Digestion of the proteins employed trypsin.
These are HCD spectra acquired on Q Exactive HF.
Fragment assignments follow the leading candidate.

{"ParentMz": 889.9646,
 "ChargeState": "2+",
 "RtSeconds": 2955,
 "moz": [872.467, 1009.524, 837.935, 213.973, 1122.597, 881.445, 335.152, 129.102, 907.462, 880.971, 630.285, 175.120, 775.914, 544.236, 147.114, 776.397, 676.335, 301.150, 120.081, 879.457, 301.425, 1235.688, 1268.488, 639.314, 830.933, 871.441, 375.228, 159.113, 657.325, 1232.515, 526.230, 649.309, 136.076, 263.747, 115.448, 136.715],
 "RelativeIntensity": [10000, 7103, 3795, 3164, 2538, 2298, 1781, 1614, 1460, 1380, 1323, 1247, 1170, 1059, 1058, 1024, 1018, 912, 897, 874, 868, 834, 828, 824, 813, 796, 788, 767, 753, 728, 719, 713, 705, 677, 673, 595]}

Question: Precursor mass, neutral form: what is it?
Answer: M = (m/z − 1.00728) × 2 = 1777.915 Da.

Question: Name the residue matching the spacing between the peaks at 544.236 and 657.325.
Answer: The difference is 113.089, which corresponds to leucine or isoleucine (L/I), residue mass 113.084.

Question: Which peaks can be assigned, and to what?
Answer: y1 = 175.120; y2 = 335.152; b5-H2O = 526.230; b5 = 544.236; b6-H2O = 639.314; b6 = 657.325; y5 = 676.335; y13^2 = 775.914; y7 = 872.467; precursor-H2O^2 = 880.971; precursor-NH3^2 = 881.445; b8 = 907.462; y8 = 1009.524; y9 = 1122.597; y10 = 1235.688

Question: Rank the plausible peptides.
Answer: {"EVNNSLLHPVIVEC(cam)R": 0.99}

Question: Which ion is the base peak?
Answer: m/z 872.467 is y7: the last 7 residues (PVIVECR), charge 1+.

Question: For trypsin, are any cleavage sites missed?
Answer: No missed cleavages.

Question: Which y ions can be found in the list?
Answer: y1, y2, y5, y7, y8, y9, y10 and y13.